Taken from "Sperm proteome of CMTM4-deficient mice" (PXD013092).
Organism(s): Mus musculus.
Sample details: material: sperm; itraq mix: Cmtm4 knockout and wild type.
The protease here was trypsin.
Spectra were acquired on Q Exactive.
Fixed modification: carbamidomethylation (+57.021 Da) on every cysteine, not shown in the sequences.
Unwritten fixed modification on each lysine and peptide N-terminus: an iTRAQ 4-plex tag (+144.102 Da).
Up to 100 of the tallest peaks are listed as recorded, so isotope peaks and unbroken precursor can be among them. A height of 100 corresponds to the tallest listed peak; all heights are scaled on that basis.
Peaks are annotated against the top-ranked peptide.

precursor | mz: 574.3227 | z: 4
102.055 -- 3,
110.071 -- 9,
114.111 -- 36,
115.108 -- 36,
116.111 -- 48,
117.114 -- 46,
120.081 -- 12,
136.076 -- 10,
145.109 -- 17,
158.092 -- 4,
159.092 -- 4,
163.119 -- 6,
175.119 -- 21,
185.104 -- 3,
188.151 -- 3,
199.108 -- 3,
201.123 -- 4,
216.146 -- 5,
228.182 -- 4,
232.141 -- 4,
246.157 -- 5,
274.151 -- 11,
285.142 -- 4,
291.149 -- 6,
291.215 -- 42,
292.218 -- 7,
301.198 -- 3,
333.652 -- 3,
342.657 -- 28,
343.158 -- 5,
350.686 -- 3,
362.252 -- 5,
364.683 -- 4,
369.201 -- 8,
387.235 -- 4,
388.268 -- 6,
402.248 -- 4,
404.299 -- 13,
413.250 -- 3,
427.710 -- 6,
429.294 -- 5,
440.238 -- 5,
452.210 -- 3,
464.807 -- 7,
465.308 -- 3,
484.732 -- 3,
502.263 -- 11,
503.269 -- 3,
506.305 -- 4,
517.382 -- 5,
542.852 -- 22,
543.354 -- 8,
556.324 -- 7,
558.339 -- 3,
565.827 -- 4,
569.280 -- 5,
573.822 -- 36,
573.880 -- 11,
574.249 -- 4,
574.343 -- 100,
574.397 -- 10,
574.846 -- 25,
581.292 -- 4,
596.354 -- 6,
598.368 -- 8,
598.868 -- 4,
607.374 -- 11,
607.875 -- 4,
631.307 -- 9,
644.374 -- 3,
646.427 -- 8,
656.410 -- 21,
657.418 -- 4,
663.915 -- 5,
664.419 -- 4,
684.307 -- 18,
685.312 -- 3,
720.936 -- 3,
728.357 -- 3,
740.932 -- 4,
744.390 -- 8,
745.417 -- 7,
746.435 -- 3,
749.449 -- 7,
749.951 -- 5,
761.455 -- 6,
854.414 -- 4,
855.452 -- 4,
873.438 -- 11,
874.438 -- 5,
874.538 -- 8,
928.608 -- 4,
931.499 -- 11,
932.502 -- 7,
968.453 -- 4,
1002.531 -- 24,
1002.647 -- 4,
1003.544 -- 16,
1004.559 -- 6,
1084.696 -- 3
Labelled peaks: y1 +R (175.119); y6 (656.410); y7 +K (928.608); y7 2+ (464.807); y9 +GV (1084.696); y9 2+ (542.852); y10 2+ +E (607.374); y11 2+ +L (663.915); y12 2+ +N (720.936); y13 2+ +G (749.449); b1 +S (232.141); b2 +H (369.201); b2 2+ (185.104); b3 +A (440.238); b4 +E (569.280); b4 2+ (285.142); b5 +D (684.307); b5 2+ (342.657); b7 +LG (854.414); b7 2+ (427.710); b8 +N (968.453); b8 2+ (484.732); y1-NH3 (158.092); y10-H2O 2+ (598.368); y13-NH3 2+ (740.932); b5-H2O 2+ (333.652); GVK internal (429.294); EGVK internal (558.339); immonium E (102.055); immonium H (110.071); cleaved tag (145.109); reporter ion (114.111); reporter ion (115.108); reporter ion (116.111); reporter ion (117.114); b5 2+ M+1 (343.158); y7 2+ M+1 (465.308); y9 2+ M+1 (543.354); y10-H2O 2+ M+1 (598.868); y10 2+ M+1 (607.875); y6 M+1 (657.418); y11 2+ M+1 (664.419); b5 M+1 (685.312); y13 2+ M+1 (749.951)
Top candidate: SHAEDLGNLEGVKPAVLTR
P(correct): 99%
Mods: only the fixed ones
Mass error: -0.7 ppm
Explained intensity: 46%
Organism: Mus musculus